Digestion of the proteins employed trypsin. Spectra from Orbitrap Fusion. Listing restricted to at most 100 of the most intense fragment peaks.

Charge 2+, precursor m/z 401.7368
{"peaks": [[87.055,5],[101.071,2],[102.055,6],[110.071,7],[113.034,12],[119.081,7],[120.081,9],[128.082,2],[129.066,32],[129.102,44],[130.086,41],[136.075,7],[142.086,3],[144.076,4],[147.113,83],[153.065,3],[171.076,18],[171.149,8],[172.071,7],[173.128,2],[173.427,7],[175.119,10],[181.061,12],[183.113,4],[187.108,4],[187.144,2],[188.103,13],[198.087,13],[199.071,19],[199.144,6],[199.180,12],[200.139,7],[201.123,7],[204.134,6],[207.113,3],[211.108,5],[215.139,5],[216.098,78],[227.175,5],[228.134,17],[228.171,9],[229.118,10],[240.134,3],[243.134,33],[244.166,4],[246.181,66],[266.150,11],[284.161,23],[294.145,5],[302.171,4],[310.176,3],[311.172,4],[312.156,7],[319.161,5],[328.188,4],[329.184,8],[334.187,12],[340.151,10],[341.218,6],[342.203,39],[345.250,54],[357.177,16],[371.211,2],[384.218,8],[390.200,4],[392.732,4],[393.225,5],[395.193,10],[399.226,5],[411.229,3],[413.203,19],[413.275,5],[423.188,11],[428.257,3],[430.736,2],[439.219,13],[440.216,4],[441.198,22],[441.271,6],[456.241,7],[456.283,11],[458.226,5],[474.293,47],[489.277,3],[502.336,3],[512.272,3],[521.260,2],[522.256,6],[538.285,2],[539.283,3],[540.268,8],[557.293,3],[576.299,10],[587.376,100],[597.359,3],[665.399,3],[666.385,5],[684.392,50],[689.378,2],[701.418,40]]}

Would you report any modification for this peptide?
None to report.

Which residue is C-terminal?
Lysine [K].

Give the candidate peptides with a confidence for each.
  TNLEVVK [0.99]

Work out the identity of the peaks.
587.376 [y_5], 147.113 [y_1], 216.098 [b_2], 246.181 [y_2], 345.250 [y_3], 684.392 [y_6-NH3], 474.293 [y_4], 129.102 [y_1-H2O], 130.086 [y_1-NH3], 701.418 [y_6], 342.203 [int. LEV], 243.134 [int. LE], 441.198 [b_4-NH3], 199.071 [b_2-NH3], 228.134 [int. NL], 357.177 [int. NLE], 198.087 [b_2-H2O], 188.103 [a_2], 456.283 [y_4-H2O], 229.118 [int. EV], 228.171 [y_2-H2O], 171.149 [int. VV-CO], 329.184 [b_3], 540.268 [b_5-NH3], 312.156 [b_3-NH3], 200.139 [int. NL-CO], 201.123 [int. EV-CO], 102.055 [E immonium], 199.144 [int. VV], 441.271 [int. LEVV], 87.055 [N immonium], 215.139 [int. LE-CO], 393.225 [precursor-NH3²⁺], 211.108 [int. EV-H2O], 458.226 [b_4], 392.732 [precursor-H2O²⁺], 328.188 [int. EVV], 440.216 [b_4-H2O], 311.172 [b_3-H2O], 557.293 [b_5], 310.176 [int. EVV-H2O], 539.283 [b_5-H2O]